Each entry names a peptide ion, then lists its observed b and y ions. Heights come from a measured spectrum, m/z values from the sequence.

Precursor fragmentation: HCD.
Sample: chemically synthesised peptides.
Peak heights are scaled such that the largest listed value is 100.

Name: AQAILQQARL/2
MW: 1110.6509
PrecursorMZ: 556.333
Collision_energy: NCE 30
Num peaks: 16
200.103 72 b2
271.140 73 b3
288.203 6 y2
359.240 9 y3
364.724 4 y6++
384.224 18 b4
456.785 2 y8++
487.299 19 y4
497.308 3 b5
520.814 2 y9++
615.357 46 y5
625.367 1 b6
728.441 83 y6
824.462 2 b8
841.525 44 y7
912.562 100 y8

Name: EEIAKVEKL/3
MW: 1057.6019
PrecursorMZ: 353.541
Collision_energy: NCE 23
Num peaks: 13
132.102 8 y1
244.658 2 y4++
259.092 1 b2
260.197 8 y2
308.705 25 y5++
344.224 100 y6++
389.239 7 y3
400.766 50 y7++
464.261 5 b8++
465.287 6 y8++
488.308 23 y4
616.403 9 y5
687.440 11 y6

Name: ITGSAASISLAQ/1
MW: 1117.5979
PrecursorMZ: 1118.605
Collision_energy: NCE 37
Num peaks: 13
147.076 78 y1
215.139 97 b2
218.114 100 y2
272.160 83 b3
331.198 31 y3
359.193 78 b4
418.230 11 y4
430.230 67 b5
501.267 56 b6
531.314 3 y5
588.299 39 b7
701.383 8 b8
788.415 6 b9

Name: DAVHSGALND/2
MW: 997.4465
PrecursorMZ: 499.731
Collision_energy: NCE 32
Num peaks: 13
134.045 17 y1
187.071 7 b2
248.088 30 y2
319.648 3 b7++
361.172 2 y3
376.190 2 b8++
423.199 16 b4
510.231 9 b5
567.252 15 b6
638.289 100 b7
713.321 1 y7
751.373 28 b8
865.416 4 b9

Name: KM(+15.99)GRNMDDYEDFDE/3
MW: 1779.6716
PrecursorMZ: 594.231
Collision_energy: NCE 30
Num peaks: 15
148.060 77 y1
263.087 47 y2
410.156 2 y3
425.189 2 b7++
482.702 16 b8++
564.234 23 b9++
628.755 27 b10++
686.269 100 b11++
734.344 1 b6
759.803 21 b12++
817.317 39 b13++
849.371 3 b7
964.398 5 b8
1127.461 1 b9
1371.530 2 b11